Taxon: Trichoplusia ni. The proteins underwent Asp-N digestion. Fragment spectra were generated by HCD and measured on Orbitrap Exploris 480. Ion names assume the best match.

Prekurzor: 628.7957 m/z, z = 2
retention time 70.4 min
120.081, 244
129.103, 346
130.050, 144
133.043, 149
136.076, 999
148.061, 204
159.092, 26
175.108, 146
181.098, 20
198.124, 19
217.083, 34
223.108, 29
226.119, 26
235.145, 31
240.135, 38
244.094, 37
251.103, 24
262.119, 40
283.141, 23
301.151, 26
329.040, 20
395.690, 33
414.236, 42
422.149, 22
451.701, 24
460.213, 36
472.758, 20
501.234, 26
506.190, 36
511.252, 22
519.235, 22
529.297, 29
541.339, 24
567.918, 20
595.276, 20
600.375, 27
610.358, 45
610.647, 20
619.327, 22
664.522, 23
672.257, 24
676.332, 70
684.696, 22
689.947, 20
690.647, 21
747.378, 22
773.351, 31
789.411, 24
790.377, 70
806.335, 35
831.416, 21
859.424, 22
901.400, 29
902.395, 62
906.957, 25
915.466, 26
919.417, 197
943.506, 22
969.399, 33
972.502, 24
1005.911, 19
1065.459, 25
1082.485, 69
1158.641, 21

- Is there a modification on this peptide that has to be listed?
  The answer is no.

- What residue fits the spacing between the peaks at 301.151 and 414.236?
  Here the gap is 113.085, a match for leucine or isoleucine (L/I) with its residue mass of 113.084.

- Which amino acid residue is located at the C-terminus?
  Residue: glycine (G).

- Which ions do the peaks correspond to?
  136.076: immonium Y | 120.081: immonium F | 919.417: b8 | 175.108: y2 | 790.377: b7 | 676.332: b6 | 1082.485: b9 | 902.395: b8-17 | 414.236: b4 | 262.119: internal-FN | 244.094: internal-NE | 460.213: b8^2 | 506.190: internal-DFNE | 395.690: b7^2 | 773.351: b7-17 | 901.400: b8-18 | 301.151: b3 | 1065.459: b9-17 | 451.701: b8-17^2 | 283.141: b3-18 | 511.252: b5-18

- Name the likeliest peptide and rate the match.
  DGKIDFNEYVG
P(correct): 99%

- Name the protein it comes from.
  Reticulocalbin-3 (LOC113501104, A0A7E5WB83), residues 220 to 230.